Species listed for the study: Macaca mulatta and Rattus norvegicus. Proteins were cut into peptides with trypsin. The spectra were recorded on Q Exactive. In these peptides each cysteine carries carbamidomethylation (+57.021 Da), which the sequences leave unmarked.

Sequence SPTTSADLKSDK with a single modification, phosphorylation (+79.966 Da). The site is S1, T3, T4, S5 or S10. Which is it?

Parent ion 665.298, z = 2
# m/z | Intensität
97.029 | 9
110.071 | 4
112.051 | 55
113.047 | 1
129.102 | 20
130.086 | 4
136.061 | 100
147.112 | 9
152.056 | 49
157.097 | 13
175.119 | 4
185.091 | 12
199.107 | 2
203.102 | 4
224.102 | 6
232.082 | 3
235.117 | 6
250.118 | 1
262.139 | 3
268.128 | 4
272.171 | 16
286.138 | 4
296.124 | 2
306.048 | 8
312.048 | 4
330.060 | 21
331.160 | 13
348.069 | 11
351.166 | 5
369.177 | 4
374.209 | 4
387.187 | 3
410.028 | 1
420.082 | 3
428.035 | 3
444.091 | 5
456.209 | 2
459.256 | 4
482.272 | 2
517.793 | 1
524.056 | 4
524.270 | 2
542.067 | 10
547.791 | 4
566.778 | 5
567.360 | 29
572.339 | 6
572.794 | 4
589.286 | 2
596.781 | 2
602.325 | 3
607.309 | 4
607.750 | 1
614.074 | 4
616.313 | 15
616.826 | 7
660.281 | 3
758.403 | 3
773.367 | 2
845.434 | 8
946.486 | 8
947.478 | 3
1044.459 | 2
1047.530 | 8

site: S10 | peptide: SPTTSADLKS[Phospho]DK. The site that agrees with b7 at 660.281 and b8 at 773.367 is S10 and not S5. The evidence from b4 at 387.187, b7 at 660.281 and b8 at 773.367 fits S10 and not T4. Looking at b3 at 286.138, b4 at 387.187 and b7 at 660.281, the match is with S10, not with T3.

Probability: 99%
Labelled peaks: 129.102 [y1-18], 130.086 [y1-17], 147.112 [y1], 157.097 [a2], 185.091 [b2], 262.139 [y2], 268.128 [b3-18], 286.138 [b3], 331.160 [y3-98], 369.177 [b4-18], 387.187 [b4], 456.209 [b5-18], 459.256 [y4-98], 524.270 [y10-98^2], 572.339 [y5-98], 572.794 [y11-98^2], 616.313 [parent-98^2], 660.281 [b7], 758.403 [y7-98], 773.367 [b8], 845.434 [y8-98], 946.486 [y9-98], 1044.459 [y9], 1047.530 [y10-98]